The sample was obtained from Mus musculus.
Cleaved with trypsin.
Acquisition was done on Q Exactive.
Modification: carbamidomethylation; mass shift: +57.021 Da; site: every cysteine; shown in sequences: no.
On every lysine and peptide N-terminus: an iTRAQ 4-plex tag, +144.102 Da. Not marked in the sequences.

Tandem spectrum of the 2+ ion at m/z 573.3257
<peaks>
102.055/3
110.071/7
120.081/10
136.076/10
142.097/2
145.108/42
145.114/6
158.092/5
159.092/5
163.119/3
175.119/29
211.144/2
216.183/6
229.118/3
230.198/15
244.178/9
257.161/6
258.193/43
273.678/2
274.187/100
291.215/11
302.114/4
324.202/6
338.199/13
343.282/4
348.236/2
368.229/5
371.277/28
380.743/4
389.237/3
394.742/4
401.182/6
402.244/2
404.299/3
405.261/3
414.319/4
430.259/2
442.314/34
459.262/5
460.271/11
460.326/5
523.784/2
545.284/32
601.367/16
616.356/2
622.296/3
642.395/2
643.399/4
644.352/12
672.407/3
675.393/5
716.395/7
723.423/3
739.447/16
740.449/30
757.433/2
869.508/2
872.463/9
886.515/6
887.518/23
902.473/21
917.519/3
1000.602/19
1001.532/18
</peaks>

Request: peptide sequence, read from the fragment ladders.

Precursor record: m/z 573.3257 | charge 2+ | neutral mass 1144.637 Da.

Here is the y series, read from the C-terminus and starting from water plus a proton (19.018):
y1 175.119: +156.101 = R
y2 274.187: +99.068 = V
y? 601.367: +327.180 = residues left unassigned
y? 716.395: +115.028 = D
y? 902.473: +186.078 = W
The gap from the last y ion to the whole peptide (MH+) is 243.17, which corresponds to V with the terminal +144.10

Series: b; read from: N-terminus; start: a proton (1.007):
b1 244.178: +243.171 = V with the terminal +144.10
b2 430.259: +186.081 = W
b3 545.284: +115.025 = D
b4 644.352: +99.068 = V
b5 757.433: +113.081 = L/I
b6 872.463: +115.030 = D
End of the b ladder to MH+ - H2O: 255.17 = a gap that fits R + V (order open)

Peptide matched to the spectrum: VWDVIDVR, computed mass 1144.636 Da. The masses do not tell L from I, so that choice is not read from the ladders.

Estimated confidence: very strong
Fragment annotation: 145.108 is cleaved tag, 158.092 is y1-NH3, 159.092 is Imm-W, 175.119 is y1, 216.183 is a1, 244.178 is b1, 257.161 is y2-NH3, 274.187 is y2, 401.182 is int. WDV, 430.259 is b2, 545.284 is b3, 601.367 is y5, 616.356 is a4, 644.352 is b4, 716.395 is y6, 757.433 is b5, 872.463 is b6, 902.473 is y7